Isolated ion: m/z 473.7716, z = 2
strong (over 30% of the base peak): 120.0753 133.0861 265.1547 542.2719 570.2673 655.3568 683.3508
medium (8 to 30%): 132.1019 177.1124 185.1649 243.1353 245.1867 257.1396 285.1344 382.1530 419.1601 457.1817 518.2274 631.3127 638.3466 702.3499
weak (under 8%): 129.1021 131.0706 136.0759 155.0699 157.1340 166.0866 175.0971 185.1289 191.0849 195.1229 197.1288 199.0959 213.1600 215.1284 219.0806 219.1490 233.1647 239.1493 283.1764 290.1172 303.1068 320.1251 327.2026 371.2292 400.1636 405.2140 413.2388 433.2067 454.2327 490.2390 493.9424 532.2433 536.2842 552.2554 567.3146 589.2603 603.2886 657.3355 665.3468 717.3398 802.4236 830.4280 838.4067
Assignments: [(132.1019, "y1"), (245.1867, "y2"), (219.0806, "b2"), (290.1172, "b3"), (419.1601, "b4"), (518.2274, "b5"), (631.3127, "b6"), (702.3499, "b7"), (454.2327, "b5-CH4SO"), (567.3146, "b6-CH4SO"), (191.0849, "a2")]
Peptide call: M(ox)AAEVIALL
Assignment confidence: 90%
Also possible: none
PTMs: oxidation on M1; Molecular formula: C42H75N9O13S; Calculated monoisotopic mass: 945.5205 Da; Precursor error: +8.6 ppm; Intensity explained: 15%; Backbone bonds with an ion: 7 of 8; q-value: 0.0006; Protein: Probable E3 ubiquitin-protein ligase HECTD4 (HECTD4, Q9Y4D8); Protein's organism: Homo sapiens; Order not shown by the fragments: M1-A2

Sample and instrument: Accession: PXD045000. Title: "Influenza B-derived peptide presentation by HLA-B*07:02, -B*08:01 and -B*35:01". Sample from Homo sapiens. Sample details: strain: C1R.B*35:01; material: B-lymphoblastoid cells; genotype: transfected with HLA-B*35:01; treatment: uninfected; extract: HLA class I peptides immunopurified with W6/32 antibody; fraction: pool 1. There was no protease digestion in this experiment. Instrument | Q Exactive.